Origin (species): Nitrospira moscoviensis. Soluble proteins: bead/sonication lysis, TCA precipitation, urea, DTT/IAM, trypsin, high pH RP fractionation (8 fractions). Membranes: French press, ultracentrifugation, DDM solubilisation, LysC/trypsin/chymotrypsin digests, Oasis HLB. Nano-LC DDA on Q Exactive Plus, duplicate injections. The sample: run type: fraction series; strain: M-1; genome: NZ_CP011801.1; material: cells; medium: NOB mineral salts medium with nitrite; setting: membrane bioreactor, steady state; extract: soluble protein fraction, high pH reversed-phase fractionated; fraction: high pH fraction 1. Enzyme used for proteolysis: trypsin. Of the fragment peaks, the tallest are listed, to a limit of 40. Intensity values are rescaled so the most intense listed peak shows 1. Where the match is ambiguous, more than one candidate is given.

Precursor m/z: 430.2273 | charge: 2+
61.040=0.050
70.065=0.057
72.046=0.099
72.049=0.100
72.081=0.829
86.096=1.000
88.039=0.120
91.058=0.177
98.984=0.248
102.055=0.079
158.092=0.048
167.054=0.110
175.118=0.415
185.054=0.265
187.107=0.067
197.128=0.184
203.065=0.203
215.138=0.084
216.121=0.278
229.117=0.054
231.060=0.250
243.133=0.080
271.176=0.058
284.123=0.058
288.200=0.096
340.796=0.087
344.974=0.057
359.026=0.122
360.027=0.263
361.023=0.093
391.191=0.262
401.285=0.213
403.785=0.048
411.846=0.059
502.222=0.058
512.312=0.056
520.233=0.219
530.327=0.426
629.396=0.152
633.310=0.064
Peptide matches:
1. DDVELLR - near certain, 99%
Chemical formula: C36H62N10O14 | Calculated mass: 858.4447 Da | Precursor mass error: -5.4 ppm | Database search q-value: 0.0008 | Source protein: Bacterioferritin (bfrA, A0A0K2G9N6) | Residues: 96-102 | Organism: Nitrospira moscoviensis | Measured neutral mass: 858.440 Da
Marked peaks: 86.096 is L/I immonium | 72.081 is V immonium | 530.327 is y4 | 175.118 is y1 | 231.060 is b2 | 401.285 is y3 | 203.065 is a2 | 629.396 is y5 | 88.039 is a1 | 288.200 is y2 | 215.138 is int. EL-CO | 243.133 is int. EL | 102.055 is E immonium | 271.176 is y2-NH3 | 512.312 is y4-H2O | 229.117 is int. VE | 158.092 is y1-NH3